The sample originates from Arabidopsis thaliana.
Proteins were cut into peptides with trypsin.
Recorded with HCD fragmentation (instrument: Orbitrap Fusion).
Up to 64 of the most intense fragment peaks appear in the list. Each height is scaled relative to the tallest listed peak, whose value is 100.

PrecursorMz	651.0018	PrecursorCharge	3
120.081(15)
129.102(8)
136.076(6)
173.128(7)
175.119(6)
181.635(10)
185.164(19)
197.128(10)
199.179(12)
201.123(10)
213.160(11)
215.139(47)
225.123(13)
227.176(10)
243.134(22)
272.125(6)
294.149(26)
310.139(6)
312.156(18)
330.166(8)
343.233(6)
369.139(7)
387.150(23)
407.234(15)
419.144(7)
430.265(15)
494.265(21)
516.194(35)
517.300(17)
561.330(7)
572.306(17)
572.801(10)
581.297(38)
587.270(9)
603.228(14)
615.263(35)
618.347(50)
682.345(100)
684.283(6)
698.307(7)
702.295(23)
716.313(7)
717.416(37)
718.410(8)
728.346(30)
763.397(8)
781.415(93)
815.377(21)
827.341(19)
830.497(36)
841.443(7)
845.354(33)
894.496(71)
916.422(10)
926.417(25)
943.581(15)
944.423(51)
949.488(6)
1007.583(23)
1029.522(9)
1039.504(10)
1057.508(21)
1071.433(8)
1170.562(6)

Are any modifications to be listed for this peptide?
Yep: oxidation on M17.

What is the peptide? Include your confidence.
ELSPSSDEVIIVTSSLM(+15.99)K
Confidence in the match: 99%

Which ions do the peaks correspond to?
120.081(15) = unassigned
129.102(8) = y1-H2O
136.076(6) = unassigned
173.128(7) = internal LS-CO
175.119(6) = unassigned
181.635(10) = unassigned
185.164(19) = internal VI-CO
197.128(10) = unassigned
199.179(12) = internal II-CO
201.123(10) = internal LS
213.160(11) = internal VI
215.139(47) = a2
225.123(13) = b2-H2O
227.176(10) = internal II
243.134(22) = b2
272.125(6) = internal SPS
294.149(26) = y2
310.139(6) = unassigned
312.156(18) = b3-H2O
330.166(8) = b3
343.233(6) = y3-CH4SO
369.139(7) = unassigned
387.150(23) = internal PSSD
407.234(15) = y3
419.144(7) = internal SSDE
430.265(15) = y4-CH4SO
494.265(21) = y4
516.194(35) = internal PSSDE
517.300(17) = y5-CH4SO
561.330(7) = unassigned
572.306(17) = unassigned
572.801(10) = unassigned
581.297(38) = y5
587.270(9) = unassigned
603.228(14) = unassigned
615.263(35) = internal PSSDEV
618.347(50) = y11++
682.345(100) = y6
684.283(6) = unassigned
698.307(7) = b7-H2O
702.295(23) = unassigned
716.313(7) = b7
717.416(37) = y7-CH4SO
718.410(8) = unassigned
728.346(30) = unassigned
763.397(8) = y7-H2O
781.415(93) = y7
815.377(21) = unassigned
827.341(19) = b8-H2O
830.497(36) = y8-CH4SO
841.443(7) = unassigned
845.354(33) = b8
894.496(71) = y8
916.422(10) = a9
926.417(25) = b9-H2O
943.581(15) = y9-CH4SO
944.423(51) = b9
949.488(6) = unassigned
1007.583(23) = y9
1029.522(9) = unassigned
1039.504(10) = b10-H2O
1057.508(21) = b10
1071.433(8) = unassigned
1170.562(6) = unassigned

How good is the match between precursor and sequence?
By calculation the m/z is 651.0029, which means an error of -1.6 ppm.